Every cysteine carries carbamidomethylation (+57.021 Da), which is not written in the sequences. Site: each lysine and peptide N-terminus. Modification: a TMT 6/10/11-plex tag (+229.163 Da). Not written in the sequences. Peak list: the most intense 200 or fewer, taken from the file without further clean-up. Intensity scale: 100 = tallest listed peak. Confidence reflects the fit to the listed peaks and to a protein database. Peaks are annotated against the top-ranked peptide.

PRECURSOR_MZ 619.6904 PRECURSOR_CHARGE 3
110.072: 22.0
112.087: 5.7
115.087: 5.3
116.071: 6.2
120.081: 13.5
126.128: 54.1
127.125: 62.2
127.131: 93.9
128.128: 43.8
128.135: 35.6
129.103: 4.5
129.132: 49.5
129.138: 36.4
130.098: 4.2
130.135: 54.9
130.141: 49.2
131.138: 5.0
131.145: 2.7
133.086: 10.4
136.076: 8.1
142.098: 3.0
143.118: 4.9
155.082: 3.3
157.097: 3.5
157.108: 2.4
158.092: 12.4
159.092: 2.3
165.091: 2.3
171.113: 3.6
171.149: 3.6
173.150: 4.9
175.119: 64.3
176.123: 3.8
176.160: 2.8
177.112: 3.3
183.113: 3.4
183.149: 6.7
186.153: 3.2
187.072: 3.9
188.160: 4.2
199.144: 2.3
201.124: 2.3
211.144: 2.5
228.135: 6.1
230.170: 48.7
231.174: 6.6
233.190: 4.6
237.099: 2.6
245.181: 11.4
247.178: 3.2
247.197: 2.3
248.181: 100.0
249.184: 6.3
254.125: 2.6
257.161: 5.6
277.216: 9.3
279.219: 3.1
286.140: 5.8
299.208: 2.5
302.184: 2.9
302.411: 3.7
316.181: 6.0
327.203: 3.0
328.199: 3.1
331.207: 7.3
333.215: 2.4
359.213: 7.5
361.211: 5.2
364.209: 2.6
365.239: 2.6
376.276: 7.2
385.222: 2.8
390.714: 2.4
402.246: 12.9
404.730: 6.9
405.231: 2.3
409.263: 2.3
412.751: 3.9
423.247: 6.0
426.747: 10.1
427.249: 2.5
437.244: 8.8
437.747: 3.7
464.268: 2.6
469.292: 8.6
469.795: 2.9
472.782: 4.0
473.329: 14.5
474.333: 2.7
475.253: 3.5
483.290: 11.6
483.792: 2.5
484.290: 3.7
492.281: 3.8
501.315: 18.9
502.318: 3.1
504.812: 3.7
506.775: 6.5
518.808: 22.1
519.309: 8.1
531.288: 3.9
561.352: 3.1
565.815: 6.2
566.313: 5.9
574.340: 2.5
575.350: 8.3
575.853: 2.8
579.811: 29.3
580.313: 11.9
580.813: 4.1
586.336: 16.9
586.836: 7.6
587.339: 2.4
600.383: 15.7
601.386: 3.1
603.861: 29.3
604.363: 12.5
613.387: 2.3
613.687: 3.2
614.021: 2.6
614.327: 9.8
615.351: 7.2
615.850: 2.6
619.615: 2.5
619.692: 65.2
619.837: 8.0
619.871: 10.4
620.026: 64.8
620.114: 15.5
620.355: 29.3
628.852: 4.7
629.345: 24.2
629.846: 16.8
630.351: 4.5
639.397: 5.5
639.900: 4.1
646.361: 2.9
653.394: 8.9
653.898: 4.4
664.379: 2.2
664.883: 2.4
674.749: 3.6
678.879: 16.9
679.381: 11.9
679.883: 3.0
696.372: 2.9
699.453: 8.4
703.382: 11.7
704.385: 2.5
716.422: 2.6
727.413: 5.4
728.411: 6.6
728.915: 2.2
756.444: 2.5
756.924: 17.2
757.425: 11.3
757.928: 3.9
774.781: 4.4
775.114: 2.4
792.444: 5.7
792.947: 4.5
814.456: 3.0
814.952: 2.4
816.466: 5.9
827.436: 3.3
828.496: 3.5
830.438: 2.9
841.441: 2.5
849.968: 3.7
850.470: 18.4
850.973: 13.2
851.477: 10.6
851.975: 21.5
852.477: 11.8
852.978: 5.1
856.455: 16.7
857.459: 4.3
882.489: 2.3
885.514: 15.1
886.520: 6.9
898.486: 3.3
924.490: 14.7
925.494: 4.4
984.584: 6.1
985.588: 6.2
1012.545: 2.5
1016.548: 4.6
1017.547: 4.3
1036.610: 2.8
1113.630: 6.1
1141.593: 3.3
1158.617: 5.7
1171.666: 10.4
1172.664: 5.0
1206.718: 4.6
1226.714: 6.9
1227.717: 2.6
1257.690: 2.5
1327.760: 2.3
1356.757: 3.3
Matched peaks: y1 (175.119), y4 (402.246), y5 (501.315), y6 (600.383), y7 (699.453), y8 (828.496), y9 (885.514), y10 (984.584), y11 (1113.630), y12 (1226.714), b1 (361.211), b2 (475.253), b3^2+ (316.181), b5^2+ (437.244), b8 (1158.617), b8^2+ (579.811), b9 (1257.690), b9^2+ (629.345), b10 (1356.757), b10^2+ (678.879), b11^2+ (728.411), b12^2+ (756.924), b13^2+ (792.444), y1-H2O (157.108), y1-NH3 (158.092), y2-NH3 (257.161), y3-NH3 (328.199), y4-NH3 (385.222), b3-NH3 (614.327), b4-NH3 (727.413), b4-NH3^2+ (364.209), b5-NH3 (856.455), b7-NH3 (1012.545), b7-NH3^2+ (506.775), b8-NH3 (1141.593), a1 (333.215), prec-H2O^3+ (613.687), prec^3+ (619.692), internal VGA (228.135), internal EVG (286.140), internal VVGA (327.203), imm(R-NH3) (112.087), intact tag (230.170), reporter ion (126.128), reporter ion (127.125), reporter ion (127.131), reporter ion (128.128), reporter ion (128.135), reporter ion (129.132), reporter ion (129.138), reporter ion (130.135), reporter ion (130.141), reporter ion (131.138), reporter ion (131.145), y1 iso1 (176.123), intact tag iso1 (231.174), b5^2+ iso1 (437.747), y5 iso1 (502.318), b8^2+ iso1 (580.313), b8^2+ iso2 (580.813), y6 iso1 (601.386), prec-H2O^3+ iso1 (614.021), prec^3+ iso1 (620.026), prec^3+ iso2 (620.355), b9^2+ iso1 (629.846), b9^2+ iso2 (630.351), b10^2+ iso1 (679.381), b10^2+ iso2 (679.883), b11^2+ iso1 (728.915), b12^2+ iso1 (757.425), b12^2+ iso2 (757.928), b13^2+ iso1 (792.947), b5-NH3 iso1 (857.459), y9 iso1 (886.520), y10 iso1 (985.588), y12 iso1 (1227.717)
Match: MNRLEVGEVVVGAVR [almost certain]
Explained intensity: 59%
Bond coverage: 14 of 14
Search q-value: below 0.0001
From protein: Small ribosomal subunit protein bS1 (rpsA, P46228)
Species: Synechococcus sp.
Observed mass: 1856.049 Da
Residues whose order the peaks leave open: none

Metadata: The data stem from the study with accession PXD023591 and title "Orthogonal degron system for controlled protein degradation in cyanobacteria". Sampled organism(s): Synechococcus elongatus PCC 7942 = FACHB-805. Conditions of this sample: strain: PCC 7942; method: TMT labelling, nanoLC-MS/MS Q Exactive HF-X, HCD DDA; mixed conditions: uninduced, 2 h induced, 4 h induced degron system (3 replicates each). Proteolysis: trypsin.